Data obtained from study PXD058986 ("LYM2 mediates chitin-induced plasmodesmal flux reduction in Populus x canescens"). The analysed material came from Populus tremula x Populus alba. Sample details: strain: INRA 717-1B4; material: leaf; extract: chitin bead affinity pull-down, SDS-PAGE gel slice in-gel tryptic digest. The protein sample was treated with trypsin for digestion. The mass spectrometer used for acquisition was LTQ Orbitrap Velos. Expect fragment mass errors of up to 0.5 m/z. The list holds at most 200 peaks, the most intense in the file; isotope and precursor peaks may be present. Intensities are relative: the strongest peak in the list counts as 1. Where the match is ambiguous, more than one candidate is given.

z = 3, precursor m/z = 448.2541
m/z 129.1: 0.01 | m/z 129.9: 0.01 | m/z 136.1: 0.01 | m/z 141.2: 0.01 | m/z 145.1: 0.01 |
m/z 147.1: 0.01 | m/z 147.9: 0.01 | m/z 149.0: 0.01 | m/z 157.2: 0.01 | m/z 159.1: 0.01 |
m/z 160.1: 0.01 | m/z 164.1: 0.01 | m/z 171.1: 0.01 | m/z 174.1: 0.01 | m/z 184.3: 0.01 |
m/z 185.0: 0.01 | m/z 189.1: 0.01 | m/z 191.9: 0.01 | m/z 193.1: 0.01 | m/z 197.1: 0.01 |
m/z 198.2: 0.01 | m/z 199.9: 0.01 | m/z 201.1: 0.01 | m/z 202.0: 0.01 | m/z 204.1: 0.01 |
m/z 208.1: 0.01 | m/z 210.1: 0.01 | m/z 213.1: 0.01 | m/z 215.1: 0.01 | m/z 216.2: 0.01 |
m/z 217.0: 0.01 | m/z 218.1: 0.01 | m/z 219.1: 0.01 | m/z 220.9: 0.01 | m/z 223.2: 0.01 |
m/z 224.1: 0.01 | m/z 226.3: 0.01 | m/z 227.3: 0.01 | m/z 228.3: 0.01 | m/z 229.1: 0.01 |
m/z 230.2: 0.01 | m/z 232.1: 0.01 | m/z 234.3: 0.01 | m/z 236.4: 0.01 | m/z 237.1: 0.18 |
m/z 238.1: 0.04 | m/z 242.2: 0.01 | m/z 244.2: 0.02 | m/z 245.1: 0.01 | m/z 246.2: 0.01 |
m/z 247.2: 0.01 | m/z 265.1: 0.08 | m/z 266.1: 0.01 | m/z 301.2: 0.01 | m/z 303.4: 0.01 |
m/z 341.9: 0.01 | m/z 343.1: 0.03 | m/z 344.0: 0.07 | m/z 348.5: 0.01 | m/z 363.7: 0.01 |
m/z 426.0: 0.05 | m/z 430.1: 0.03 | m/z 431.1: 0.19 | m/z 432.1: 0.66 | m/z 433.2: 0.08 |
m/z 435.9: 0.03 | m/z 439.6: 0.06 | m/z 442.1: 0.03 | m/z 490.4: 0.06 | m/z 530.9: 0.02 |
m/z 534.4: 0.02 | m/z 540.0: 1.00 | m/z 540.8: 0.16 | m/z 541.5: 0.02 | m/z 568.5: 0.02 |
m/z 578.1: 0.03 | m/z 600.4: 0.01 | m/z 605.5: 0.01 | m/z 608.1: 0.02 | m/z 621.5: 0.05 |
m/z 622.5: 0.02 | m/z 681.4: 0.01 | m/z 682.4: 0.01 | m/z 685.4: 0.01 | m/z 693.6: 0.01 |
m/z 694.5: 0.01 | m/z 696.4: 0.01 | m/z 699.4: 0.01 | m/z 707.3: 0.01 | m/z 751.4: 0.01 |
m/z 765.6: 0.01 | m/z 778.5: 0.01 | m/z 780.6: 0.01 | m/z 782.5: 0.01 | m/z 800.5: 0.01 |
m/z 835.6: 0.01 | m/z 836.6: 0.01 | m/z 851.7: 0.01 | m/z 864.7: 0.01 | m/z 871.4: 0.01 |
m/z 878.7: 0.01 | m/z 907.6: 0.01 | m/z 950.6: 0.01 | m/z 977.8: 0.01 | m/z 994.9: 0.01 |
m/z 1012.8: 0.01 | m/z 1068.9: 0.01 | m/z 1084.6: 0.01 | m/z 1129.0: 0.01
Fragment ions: 244.2 -> y2 +PK | 426.0 -> y7(2+) | 490.4 -> y8(2+) +E | 540.0 -> y9(2+) +V | 621.5 -> y10(2+) +Y | 265.1 -> b2 +TY | 541.5 -> b9-18(2+) | 237.1 -> a2
Sequence: TYVEISHLRPK, high
Chemical formula: C61H99N17O17
Precursor mass error: -0.0 ppm
Bonds covered: 5 of 10
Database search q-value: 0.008
Observed mass: 1341.740 Da
Stretches of unproven order: I5-R9, P10-K11